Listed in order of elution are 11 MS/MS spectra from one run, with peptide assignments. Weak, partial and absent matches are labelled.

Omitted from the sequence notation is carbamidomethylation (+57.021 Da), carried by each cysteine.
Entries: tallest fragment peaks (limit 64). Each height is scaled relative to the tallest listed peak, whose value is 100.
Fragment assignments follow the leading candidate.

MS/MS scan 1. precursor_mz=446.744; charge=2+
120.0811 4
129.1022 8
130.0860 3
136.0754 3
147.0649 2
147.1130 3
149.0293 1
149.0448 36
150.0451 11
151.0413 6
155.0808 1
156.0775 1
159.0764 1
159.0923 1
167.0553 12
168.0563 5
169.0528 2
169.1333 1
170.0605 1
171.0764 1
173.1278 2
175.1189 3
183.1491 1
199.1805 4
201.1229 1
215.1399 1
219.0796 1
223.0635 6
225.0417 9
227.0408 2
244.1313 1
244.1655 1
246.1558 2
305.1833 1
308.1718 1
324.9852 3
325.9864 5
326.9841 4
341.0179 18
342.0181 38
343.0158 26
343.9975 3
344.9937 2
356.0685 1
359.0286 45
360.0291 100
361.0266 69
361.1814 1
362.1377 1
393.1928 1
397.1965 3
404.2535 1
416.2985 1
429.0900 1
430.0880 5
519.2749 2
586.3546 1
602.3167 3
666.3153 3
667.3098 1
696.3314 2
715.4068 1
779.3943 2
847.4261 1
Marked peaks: {"147.1130": "y1+ +K", "305.1833": "y3+ +AS", "404.2535": "y4+ +V", "519.2749": "y5+ +D", "666.3153": "y6+ +M(ox)", "779.3943": "y7+ +L", "129.1022": "y1-H2O+", "130.0860": "y1-NH3+", "602.3167": "y6-CH4SO+", "199.1805": "a2+"}
Putative peptide: LLM(ox)DVASK 45%; else LIM(ox)DVASK 45%
Leucine and isoleucine cannot be told apart here.
Neutral mass: 891.473 Da

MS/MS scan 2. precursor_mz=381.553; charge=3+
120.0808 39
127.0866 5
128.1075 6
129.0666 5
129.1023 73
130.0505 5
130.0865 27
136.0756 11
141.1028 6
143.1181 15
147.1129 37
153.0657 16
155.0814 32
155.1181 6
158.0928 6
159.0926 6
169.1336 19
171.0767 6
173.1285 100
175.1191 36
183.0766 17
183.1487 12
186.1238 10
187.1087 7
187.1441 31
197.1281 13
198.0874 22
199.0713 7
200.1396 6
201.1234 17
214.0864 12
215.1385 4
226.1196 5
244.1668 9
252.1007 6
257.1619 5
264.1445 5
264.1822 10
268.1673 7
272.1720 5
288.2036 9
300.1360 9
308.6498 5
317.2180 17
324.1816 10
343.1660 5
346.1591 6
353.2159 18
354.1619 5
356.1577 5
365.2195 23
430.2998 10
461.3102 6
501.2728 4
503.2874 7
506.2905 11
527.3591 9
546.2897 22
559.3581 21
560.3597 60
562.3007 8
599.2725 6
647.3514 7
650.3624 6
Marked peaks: {"147.1129": "y1+ +K", "317.2180": "y3+ +GL", "430.2998": "y4+ +L", "527.3591": "y5+ +P", "264.1822": "y5++", "129.1023": "b2++ +KK", "501.2728": "b4+ +DE", "308.6498": "b5++ +D", "130.0865": "y1-NH3+", "599.2725": "b5-NH3+", "300.1360": "b5-NH3++", "268.1673": "internal PLG"}
Putative peptide: KKDEDPLGLK 99%
Calculated mass: 1141.6343 Da; Neutral mass: 1141.637 Da; Order not shown by the fragments: D3-E4, G8-L9

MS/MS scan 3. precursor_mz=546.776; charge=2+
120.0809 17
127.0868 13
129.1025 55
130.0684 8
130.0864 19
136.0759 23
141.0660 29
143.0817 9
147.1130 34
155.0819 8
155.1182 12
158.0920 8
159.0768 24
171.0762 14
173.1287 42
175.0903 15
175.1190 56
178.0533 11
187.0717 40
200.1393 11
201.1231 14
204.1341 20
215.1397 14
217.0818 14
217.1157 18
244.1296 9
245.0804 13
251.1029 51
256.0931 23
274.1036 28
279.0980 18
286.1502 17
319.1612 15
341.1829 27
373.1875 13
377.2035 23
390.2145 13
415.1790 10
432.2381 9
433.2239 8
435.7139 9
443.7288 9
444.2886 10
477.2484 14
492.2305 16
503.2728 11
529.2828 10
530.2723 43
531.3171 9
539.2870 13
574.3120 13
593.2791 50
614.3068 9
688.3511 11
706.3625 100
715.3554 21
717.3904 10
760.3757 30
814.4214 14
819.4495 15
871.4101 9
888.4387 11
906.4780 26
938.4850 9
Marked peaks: {"147.1130": "y1+ +K", "377.2035": "y3+ +TE", "492.2305": "y4+ +D", "593.2791": "y5+ +T", "706.3625": "y6+ +L", "819.4495": "y7+ +I", "906.4780": "y8+ +S", "187.0717": "b2+ +AD", "274.1036": "b3+ +S", "129.1025": "y1-H2O+", "130.0864": "y1-NH3+", "688.3511": "y6-H2O+", "256.0931": "b3-H2O+", "159.0768": "a2+"}
Putative peptide: ADSILTDTEK 99%
Calculated mass: 1091.5346 Da; Neutral mass: 1091.537 Da; Order not shown by the fragments: A1-D2, T8-E9

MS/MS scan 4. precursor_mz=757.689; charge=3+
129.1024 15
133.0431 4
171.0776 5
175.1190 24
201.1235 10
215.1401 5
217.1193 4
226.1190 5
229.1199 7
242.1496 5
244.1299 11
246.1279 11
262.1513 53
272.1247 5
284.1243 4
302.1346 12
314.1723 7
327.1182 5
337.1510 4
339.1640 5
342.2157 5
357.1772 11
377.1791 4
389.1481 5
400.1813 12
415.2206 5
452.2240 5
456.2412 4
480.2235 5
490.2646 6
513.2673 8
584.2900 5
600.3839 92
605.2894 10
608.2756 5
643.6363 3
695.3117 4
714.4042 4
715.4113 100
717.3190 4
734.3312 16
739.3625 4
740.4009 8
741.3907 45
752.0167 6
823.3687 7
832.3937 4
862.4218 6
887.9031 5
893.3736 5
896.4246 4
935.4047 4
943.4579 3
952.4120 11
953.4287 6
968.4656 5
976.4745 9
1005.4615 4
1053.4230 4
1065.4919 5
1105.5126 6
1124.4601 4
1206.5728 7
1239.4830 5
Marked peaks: {"175.1190": "y1+ +R", "262.1513": "y2+ +S", "377.1791": "y3+ +D", "490.2646": "y4+ +I", "605.2894": "y5+ +D", "734.3312": "y6+ +E", "862.4218": "y7+ +K", "976.4745": "y8+ +N", "1105.5126": "y9+ +E", "1206.5728": "y10+ +T", "832.3937": "y14++", "896.4246": "y15++ +Q", "643.6363": "y16+++ +H", "229.1199": "b2+ +DL", "480.2235": "b4+ +NH", "608.2756": "b5+ +Q", "695.3117": "b6+ +S", "823.3687": "b7+ +Q", "952.4120": "b8+ +E", "1065.4919": "b9+ +L", "1005.4615": "b17++", "887.9031": "y15-NH3++", "201.1235": "a2+", "452.2240": "a4+", "752.0167": "p-NH3+++"}
Putative peptide: DLNHQSQELTENKEDIDSR 99%
Calculated mass: 2270.0411 Da; Neutral mass: 2270.045 Da; Order not shown by the fragments: D1-L2

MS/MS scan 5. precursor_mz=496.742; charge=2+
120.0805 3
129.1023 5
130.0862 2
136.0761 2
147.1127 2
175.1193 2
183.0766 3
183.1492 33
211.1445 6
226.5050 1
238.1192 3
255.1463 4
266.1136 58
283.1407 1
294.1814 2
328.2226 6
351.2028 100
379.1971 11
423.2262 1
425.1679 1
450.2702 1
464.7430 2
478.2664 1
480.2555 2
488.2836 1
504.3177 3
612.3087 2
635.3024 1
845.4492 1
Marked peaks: {"147.1127": "y1+ +K", "294.1814": "y2+ +F", "504.3177": "y4+ +PL", "845.4492": "y7+ +PED", "423.2262": "y7++", "129.1023": "y1-H2O+", "130.0862": "y1-NH3+", "425.1679": "b4-CH4SO+", "635.3024": "b6-CH4SO+", "464.7430": "p-CH4SO++", "120.0805": "immonium F"}
Putative peptide: M(ox)PEDPLFK 90%
Calculated mass: 991.4685 Da; Neutral mass: 991.469 Da; Order not shown by the fragments: P2-D4, P5-L6

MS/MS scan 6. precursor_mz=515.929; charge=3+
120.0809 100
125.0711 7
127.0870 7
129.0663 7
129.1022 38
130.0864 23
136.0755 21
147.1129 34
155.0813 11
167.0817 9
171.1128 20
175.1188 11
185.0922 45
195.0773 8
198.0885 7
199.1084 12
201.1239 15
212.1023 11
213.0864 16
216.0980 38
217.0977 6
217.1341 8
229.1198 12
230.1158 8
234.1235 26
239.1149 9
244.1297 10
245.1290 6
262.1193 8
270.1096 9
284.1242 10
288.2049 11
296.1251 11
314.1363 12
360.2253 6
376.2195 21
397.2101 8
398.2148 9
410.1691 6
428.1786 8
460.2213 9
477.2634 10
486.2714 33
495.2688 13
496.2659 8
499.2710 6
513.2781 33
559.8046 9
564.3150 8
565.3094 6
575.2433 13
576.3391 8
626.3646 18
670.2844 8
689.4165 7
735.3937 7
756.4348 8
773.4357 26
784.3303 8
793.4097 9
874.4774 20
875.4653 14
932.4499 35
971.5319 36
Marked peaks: {"147.1129": "y1+ +K", "376.2195": "y3+ +TQ", "513.2781": "y4+ +H", "626.3646": "y5+ +I", "773.4357": "y6+ +F", "874.4774": "y7+ +T", "971.5319": "y8+ +P", "486.2714": "y8++", "559.8046": "y9++ +F", "213.0864": "b2+ +DP", "314.1363": "b3+ +T", "428.1786": "b4+ +N", "575.2433": "b5+ +F", "129.1022": "y1-H2O+", "130.0864": "y1-NH3+", "495.2688": "y4-H2O+", "477.2634": "y8-H2O++", "195.0773": "b2-H2O+", "296.1251": "b3-H2O+", "410.1691": "b4-H2O+", "185.0922": "a2+", "171.1128": "internal PT-CO", "198.0885": "internal TN-H2O", "199.1084": "internal PT", "212.1023": "internal TQ-H2O", "216.0980": "internal TN", "217.1341": "internal FP-CO", "230.1158": "internal TQ", "234.1235": "internal NF-CO", "239.1149": "internal HT", "245.1290": "internal FP", "262.1193": "internal NF", "460.2213": "internal PTNF", "120.0809": "immonium F"}
Putative peptide: DPTNFPTFIHTQK 99%
Calculated mass: 1544.7623 Da; Neutral mass: 1544.765 Da; Order not shown by the fragments: D1-P2, T11-Q12

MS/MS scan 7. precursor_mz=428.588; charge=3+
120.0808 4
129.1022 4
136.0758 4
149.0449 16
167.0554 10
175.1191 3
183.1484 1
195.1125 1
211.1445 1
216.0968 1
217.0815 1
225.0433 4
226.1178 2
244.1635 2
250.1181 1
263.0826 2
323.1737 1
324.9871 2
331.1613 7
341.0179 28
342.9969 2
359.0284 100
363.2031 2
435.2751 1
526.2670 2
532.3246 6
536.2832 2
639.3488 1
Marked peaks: {"175.1191": "y1+ +R", "435.2751": "y3+ +LF", "532.3246": "y4+ +P", "639.3488": "b6+", "120.0808": "immonium F"}
Putative peptide: GKIPDQIPLFR 90%
Calculated mass: 1282.7398 Da; Neutral mass: 1282.742 Da; Order not shown by the fragments: G1-Q6, L9-F10

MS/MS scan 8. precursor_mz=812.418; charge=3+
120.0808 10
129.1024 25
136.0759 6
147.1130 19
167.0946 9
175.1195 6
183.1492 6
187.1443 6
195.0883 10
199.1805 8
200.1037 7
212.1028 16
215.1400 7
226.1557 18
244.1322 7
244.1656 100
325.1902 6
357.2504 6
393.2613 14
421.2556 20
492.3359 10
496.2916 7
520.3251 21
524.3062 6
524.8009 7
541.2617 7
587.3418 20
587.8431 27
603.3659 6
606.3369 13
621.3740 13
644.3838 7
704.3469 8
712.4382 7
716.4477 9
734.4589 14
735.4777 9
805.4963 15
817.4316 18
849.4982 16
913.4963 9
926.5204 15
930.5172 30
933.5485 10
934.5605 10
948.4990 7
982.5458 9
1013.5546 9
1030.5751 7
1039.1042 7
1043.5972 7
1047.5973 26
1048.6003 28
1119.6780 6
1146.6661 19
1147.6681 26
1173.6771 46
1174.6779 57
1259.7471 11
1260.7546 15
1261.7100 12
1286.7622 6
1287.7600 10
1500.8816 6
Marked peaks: {"175.1195": "y1+ +R", "421.2556": "y3+ +VF", "926.5204": "y8+", "1013.5546": "y9+ +S", "541.2617": "b5+", "183.1492": "a2+", "120.0808": "immonium F"}
Putative peptide: LPSQDPPPDQVTFSPSLHAVFR 60%
Neutral mass: 2434.232 Da

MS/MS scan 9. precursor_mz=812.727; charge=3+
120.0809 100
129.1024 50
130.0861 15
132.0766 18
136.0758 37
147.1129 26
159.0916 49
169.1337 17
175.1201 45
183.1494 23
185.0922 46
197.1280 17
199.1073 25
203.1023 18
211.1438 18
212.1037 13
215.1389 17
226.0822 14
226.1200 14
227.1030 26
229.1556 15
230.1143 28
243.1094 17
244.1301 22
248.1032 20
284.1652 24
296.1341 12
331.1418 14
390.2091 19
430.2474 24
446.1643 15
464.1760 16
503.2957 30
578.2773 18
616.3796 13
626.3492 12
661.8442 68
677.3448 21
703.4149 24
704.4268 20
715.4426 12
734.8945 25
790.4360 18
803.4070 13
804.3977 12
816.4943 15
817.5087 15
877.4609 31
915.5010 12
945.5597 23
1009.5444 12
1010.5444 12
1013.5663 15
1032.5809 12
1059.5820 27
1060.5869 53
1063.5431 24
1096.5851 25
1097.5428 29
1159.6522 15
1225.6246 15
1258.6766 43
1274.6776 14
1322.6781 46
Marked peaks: {"147.1129": "y1+ +K", "578.2773": "y5+", "677.3448": "y6+ +V", "790.4360": "y7+ +L", "877.4609": "y8+ +S", "1063.5431": "y9+ +W", "1097.5428": "y19++", "243.1094": "b2+ +NQ", "129.1024": "y1-H2O+", "130.0861": "y1-NH3+", "226.0822": "b2-NH3+", "626.3492": "internal PVKDSV", "120.0809": "immonium F", "159.0916": "immonium W"}
Putative peptide: NQNDEFPVKDSVWSLVDNTTK 90%
Calculated mass: 2435.1605 Da; Neutral mass: 2435.159 Da; Order not shown by the fragments: N1-Q2, N3-V12, D17-T20

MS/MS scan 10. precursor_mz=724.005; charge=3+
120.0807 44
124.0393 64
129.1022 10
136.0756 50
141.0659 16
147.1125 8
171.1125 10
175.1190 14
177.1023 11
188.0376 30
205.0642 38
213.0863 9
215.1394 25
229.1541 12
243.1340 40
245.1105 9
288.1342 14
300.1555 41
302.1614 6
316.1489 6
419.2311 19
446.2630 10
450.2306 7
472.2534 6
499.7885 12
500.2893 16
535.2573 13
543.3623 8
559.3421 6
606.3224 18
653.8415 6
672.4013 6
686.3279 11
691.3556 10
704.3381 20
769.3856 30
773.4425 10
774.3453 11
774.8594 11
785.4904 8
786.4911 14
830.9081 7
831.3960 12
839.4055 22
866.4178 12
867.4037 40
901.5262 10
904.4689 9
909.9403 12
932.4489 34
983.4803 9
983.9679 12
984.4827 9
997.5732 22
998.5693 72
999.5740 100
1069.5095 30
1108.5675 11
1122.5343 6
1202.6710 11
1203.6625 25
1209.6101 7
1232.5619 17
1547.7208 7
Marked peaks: {"175.1190": "y1+ +R", "450.2306": "y4+ +TSS", "606.3224": "y6+ +GV", "769.3856": "y7+ +Y", "932.4489": "y8+ +Y", "1069.5095": "y9+ +H", "535.2573": "y9++", "1232.5619": "y10+ +Y", "1547.7208": "y13+ +SDL", "830.9081": "y14++ +L", "866.4178": "y15++ +A", "909.9403": "y16++ +S", "983.4803": "y17++ +F", "205.0642": "b2+ +GM(ox)", "141.0659": "b2-CH4SO+", "288.1342": "b3-CH4SO+", "316.1489": "internal LSD", "419.2311": "internal FSAL", "120.0807": "immonium F", "136.0756": "immonium Y"}
Putative peptide: GM(ox)FSALSDLYHYYGVTSSR 99%
Calculated mass: 2168.9837 Da; Neutral mass: 2168.993 Da; Order not shown by the fragments: G1-M2, S7-L9, G14-V15, T16-S18

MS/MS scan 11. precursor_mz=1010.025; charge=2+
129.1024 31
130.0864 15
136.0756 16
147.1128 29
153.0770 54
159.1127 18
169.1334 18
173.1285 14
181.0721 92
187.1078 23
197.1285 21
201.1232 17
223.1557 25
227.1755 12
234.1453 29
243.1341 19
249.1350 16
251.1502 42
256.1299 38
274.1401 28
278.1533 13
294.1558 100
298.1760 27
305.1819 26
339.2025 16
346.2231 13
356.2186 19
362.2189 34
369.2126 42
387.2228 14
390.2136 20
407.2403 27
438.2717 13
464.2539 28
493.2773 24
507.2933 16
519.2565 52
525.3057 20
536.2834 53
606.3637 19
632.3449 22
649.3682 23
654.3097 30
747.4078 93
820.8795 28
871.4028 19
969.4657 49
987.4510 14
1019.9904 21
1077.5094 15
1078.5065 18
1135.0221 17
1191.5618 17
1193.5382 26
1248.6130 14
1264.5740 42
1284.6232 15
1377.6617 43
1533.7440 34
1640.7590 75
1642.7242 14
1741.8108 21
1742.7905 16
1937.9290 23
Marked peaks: {"147.1128": "y1+ +K", "278.1533": "y2+ +M", "464.2539": "y4+ +SV", "747.4078": "y7+ +PSV", "1078.5065": "y10+ +DTD", "1193.5382": "y11+ +D", "1264.5740": "y12+ +A", "1377.6617": "y13+ +L", "1533.7440": "y15+ +GV", "187.1078": "b2+ +SV", "274.1401": "b3+ +S", "387.2228": "b4+ +I", "129.1024": "y1-H2O+", "130.0864": "y1-NH3+", "632.3449": "y6-H2O+", "256.1299": "b3-H2O+", "369.2126": "b4-H2O+", "525.3057": "b6-H2O+", "159.1127": "a2+"}
Putative peptide: SVSIVGVLADDTDPSVSVMK 99%
Calculated mass: 2018.0242 Da; Neutral mass: 2018.035 Da; Order not shown by the fragments: S1-V2, G6-V7, D11-D13, P14-V16, S17-V18

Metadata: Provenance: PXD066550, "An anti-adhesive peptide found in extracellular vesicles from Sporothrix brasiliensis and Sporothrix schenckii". Source organism: Sporothrix sp. Extracellular vesicles were isolated from two sporotrichosis agents, Sporothrix brasiliensis and Sporothrix schenckii, grown on solid medium, and their protein cargo was characterised by label-free proteomics to find shared and species-specific components. Three biological replicates per species were run, mostly in technical duplicate. The peptides come from proteins digested with trypsin. These are HCD spectra acquired on Orbitrap Exploris 480.